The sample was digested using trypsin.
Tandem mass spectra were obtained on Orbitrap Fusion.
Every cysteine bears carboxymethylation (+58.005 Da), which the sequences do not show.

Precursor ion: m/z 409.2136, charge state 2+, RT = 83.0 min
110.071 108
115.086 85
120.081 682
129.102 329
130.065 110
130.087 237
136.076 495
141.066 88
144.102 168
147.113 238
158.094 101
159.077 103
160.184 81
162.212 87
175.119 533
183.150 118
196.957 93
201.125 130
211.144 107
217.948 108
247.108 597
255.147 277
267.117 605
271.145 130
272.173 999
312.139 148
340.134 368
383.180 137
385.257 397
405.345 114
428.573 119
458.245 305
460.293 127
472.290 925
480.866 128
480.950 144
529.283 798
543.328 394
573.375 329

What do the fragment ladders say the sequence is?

The neutral mass is 816.413 Da for the 2+ precursor at m/z 409.2136.

The y ions, taken from the C-terminus, build up from water plus a proton (19.018):
y1 175.119: +156.101 = R
y2 272.173: +97.054 = P
y3 385.257: +113.084 = L/I
y4 472.290: +87.033 = S
y5 543.328: +71.038 = A
Last y ion to whole peptide (MH+): 274.09 = a gap that could be C(+58.01) + L/I

What the steps support is (274.09 Da)ASLPR; they leave the rest open. Mass does not tell L from I, so L stands for either.

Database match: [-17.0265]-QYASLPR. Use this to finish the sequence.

The gap of 274.09 is [-17.0265]-QY, calculated 274.095.
The whole peptide comes to 816.413 Da, against 816.413 measured.

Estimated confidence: secure, 99%
Ions assigned: 136.076 imm(Y); 141.066 int AS-H2O; 158.094 y1-NH3; 159.077 int AS; 175.119 y1; 183.150 int LP-CO; 201.125 int SL; 211.144 int LP; 247.108 a2; 255.147 y2-NH3; 272.173 y2; 385.257 y3; 472.290 y4; 543.328 y5